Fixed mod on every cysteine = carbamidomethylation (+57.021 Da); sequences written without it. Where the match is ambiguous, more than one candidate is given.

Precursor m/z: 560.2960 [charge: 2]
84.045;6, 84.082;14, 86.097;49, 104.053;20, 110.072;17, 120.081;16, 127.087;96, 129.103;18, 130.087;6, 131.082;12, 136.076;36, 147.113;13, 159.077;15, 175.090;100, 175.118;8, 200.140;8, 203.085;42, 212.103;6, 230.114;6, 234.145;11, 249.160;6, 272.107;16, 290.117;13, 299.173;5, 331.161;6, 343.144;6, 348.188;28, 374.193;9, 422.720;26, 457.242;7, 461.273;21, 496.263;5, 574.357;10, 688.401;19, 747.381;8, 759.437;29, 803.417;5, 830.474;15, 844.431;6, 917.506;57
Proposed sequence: AMSAANLLNSK, 99%
Modifications: none
Formula: C46H82N14O16S
Calculated monoisotopic mass: 1118.5754 Da
Precursor error: +1.8 ppm
Backbone bonds with an ion: 9 of 10
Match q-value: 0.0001
Protein match: Methionyl-tRNA formyltransferase (fmt, Q7MYI1)
Residues: 294-304
Organism: Photorhabdus laumondii
Fragment matches:
84.045;6 "unassigned", 84.082;14 "K-NH3 immonium", 86.097;49 "L/I immonium", 104.053;20 "M immonium", 110.072;17 "unassigned", 120.081;16 "unassigned", 127.087;96 "unassigned", 129.103;18 "y1-H2O", 130.087;6 "y1-NH3", 131.082;12 "int SA-CO", 136.076;36 "unassigned", 147.113;13 "y1", 159.077;15 "int SA", 175.090;100 "a2", 175.118;8 "unassigned", 200.140;8 "unassigned", 203.085;42 "b2", 212.103;6 "int SAA-H2O", 230.114;6 "int SAA", 234.145;11 "y2", 249.160;6 "unassigned", 272.107;16 "b3-H2O", 290.117;13 "b3", 299.173;5 "int ANL", 331.161;6 "y3-NH3", 343.144;6 "b4-H2O", 348.188;28 "y3", 374.193;9 "unassigned", 422.720;26 "unassigned", 457.242;7 "unassigned", 461.273;21 "y4", 496.263;5 "unassigned", 574.357;10 "y5", 688.401;19 "y6", 747.381;8 "unassigned", 759.437;29 "y7", 803.417;5 "unassigned", 830.474;15 "y8", 844.431;6 "unassigned", 917.506;57 "y9"

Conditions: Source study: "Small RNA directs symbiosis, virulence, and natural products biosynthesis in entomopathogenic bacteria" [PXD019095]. Derived from Photorhabdus laumondii. The protease used was trypsin. MS/MS acquired on Q Exactive.